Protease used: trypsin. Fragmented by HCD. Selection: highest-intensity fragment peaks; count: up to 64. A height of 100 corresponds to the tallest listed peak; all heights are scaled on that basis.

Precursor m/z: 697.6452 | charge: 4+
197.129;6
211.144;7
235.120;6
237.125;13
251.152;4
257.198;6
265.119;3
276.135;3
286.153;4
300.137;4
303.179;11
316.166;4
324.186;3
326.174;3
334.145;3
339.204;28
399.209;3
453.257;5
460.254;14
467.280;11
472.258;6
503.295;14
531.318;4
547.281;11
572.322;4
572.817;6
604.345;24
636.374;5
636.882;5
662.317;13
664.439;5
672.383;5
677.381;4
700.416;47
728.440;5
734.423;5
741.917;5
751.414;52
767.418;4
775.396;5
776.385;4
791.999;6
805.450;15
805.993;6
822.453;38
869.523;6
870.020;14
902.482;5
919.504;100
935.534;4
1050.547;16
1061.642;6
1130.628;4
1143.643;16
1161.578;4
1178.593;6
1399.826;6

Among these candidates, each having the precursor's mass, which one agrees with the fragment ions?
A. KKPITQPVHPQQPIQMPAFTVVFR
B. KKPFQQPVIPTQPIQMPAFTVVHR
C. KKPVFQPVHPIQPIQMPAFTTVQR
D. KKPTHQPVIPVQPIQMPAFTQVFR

C.

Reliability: secure
Labelled peaks: 197.129 int PV | 211.144 int PI | 235.120 int HP | 257.198 b(2) | 276.135 int FQ | 286.153 y(2)-NH3 | 300.137 int MPA | 303.179 y(2) | 316.166 int PAF | 339.204 int PIQ | 460.254 y(8)^2+ | 467.280 b(12)^3+ | 472.258 int PVFQ | 503.295 y(4) | 531.318 b(9)^2+ | 604.345 y(5) | 672.383 int PVHPIQ | 700.416 b(12)^2+ | 728.440 b(6) | 751.414 y(6) | 822.453 y(7) | 869.523 b(15)^2+ | 902.482 y(8)-NH3 | 919.504 y(8) | 1050.547 y(9) | 1061.642 b(9) | 1161.578 y(10)-NH3 | 1178.593 y(10) | 1399.826 b(12)